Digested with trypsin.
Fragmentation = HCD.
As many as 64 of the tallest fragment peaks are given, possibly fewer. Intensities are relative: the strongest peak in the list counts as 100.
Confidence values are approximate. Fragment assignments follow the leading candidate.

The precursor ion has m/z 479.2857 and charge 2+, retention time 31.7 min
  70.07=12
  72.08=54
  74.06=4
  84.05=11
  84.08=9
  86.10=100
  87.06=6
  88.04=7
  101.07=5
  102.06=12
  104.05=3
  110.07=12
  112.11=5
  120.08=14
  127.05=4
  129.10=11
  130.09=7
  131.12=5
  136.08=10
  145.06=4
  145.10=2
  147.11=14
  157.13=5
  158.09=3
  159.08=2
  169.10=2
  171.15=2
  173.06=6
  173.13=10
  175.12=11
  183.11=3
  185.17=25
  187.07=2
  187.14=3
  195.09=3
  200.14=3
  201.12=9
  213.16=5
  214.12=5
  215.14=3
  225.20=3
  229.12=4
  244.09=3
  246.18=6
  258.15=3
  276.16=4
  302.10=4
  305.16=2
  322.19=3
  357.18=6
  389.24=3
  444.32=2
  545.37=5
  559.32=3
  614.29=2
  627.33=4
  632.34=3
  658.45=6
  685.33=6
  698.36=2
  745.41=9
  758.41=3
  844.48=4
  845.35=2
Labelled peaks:
147.11  y1+
389.24  y3+
745.41  y6+
844.48  y7+
213.16  b2+
129.10  y1-H2O+
130.09  y1-NH3+
185.17  a2+
201.12  internal VE-CO
229.12  internal VE
244.09  internal EN
357.18  internal ENI
72.08  imm V
84.05  imm E-H2O
84.08  imm K-NH3
86.10  imm L/I
87.06  imm N
102.06  imm E
Top candidate: IVENIELK
Confidence: weak, 45%
Could also be: IVENLEIK (weak, 45%)
I/L variants: identical fragment masses.
Observed mass: 956.557 Da